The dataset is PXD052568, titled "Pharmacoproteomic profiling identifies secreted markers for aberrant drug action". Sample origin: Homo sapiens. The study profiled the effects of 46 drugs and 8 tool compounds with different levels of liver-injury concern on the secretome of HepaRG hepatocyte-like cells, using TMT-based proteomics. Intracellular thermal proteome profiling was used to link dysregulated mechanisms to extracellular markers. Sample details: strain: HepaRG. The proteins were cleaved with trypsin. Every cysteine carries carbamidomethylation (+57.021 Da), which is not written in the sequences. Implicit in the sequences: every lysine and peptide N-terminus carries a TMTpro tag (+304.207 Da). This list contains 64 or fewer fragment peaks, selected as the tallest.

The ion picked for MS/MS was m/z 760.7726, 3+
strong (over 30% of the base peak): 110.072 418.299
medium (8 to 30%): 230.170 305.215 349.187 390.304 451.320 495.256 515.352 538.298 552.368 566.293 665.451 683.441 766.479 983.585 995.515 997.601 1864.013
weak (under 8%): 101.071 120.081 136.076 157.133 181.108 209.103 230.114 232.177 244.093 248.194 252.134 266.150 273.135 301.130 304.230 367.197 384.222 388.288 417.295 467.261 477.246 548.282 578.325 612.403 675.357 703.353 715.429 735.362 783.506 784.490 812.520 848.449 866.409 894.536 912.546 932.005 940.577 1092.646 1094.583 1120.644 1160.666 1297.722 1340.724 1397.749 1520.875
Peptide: LPPATQAHYGGAFLTK (high, 99%)
Molecular formula: C94[13C]14H168N22[15N]4O27 | Calculated monoisotopic mass: 2279.2923 Da | Protein's organism: Homo sapiens
Ions assigned:
- immonium Q, 101.071
- immonium H, 110.072
- immonium F, 120.081
- immonium Y, 136.076
- AH-CO internal, 181.108
- AH internal, 209.103
- TQ internal, 230.114
- PPA internal, 266.150
- HY-CO internal, 273.135
- HY internal, 301.130
- intact tag, 305.215
- PPAT internal, 367.197
- a1, 390.304
- b1, 418.299
- y1, 451.320
- PPATQ internal, 495.256
- b2, 515.352
- y2, 552.368
- PPATQA internal, 566.293
- b3, 612.403
- y3, 665.451
- b4, 683.441
- b5-H2O, 766.479
- b5, 784.490
- y4, 812.520
- b6-H2O, 894.536
- b6, 912.546
- y15 2+, 932.005
- y6, 940.577
- b7, 983.585
- y7, 997.601
- a8, 1092.646
- b8, 1120.644
- y8, 1160.666
- y9, 1297.722
- b10, 1340.724
- b11, 1397.749